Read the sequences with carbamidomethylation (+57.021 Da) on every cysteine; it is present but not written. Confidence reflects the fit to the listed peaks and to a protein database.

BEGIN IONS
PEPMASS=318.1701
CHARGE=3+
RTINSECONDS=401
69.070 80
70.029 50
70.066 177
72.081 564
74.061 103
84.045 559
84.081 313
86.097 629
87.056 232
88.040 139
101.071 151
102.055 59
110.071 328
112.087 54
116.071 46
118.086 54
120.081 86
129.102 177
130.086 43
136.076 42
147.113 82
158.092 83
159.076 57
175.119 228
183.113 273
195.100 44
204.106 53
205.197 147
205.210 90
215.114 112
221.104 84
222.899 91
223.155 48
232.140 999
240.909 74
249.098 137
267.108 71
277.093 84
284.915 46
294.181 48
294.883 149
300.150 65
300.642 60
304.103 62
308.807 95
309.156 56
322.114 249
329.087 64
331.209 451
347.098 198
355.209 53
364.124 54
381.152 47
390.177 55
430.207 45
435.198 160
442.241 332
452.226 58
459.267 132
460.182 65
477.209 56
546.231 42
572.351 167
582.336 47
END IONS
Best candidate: NEHIQVGR
Conf.: high, 99%
Other contenders: none
Mods: none; Elemental formula: C39H65N15O13; Theoretical neutral mass: 951.4886 Da; Intensity explained: 58%; Bonds covered: 6 of 7; Protein match: DnaJ homolog subfamily C member 10 (Dnajc10, Q9DC23); Organism: Mus musculus; Neutral mass: 951.488 Da
Fragment matches:
* 232.14 = y2
* 86.10 = L/I immonium
* 72.08 = V immonium
* 84.05 = E-H2O immonium
* 331.21 = y3
* 442.24 = y4-NH3
* 110.07 = H immonium
* 87.06 = a1
* 175.12 = y1
* 572.35 = y5
* 101.07 = Q immonium
* 249.10 = internal-EH-H2O
* 459.27 = y4
* 215.11 = y2-NH3
* 158.09 = y1-NH3
* 267.11 = internal-EH
* 102.06 = E immonium
* 477.21 = b4-NH3
* 112.09 = R-NH3 immonium
* 364.12 = b3-NH3
* 355.21 = y6^2
* 381.15 = b3

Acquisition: The sample was taken from Mus musculus. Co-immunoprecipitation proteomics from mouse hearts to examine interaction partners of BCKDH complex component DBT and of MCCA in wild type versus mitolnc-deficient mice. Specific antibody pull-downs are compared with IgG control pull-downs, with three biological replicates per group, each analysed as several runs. The proteins were cleaved with trypsin. Instrument = Q Exactive; fragmentation = HCD.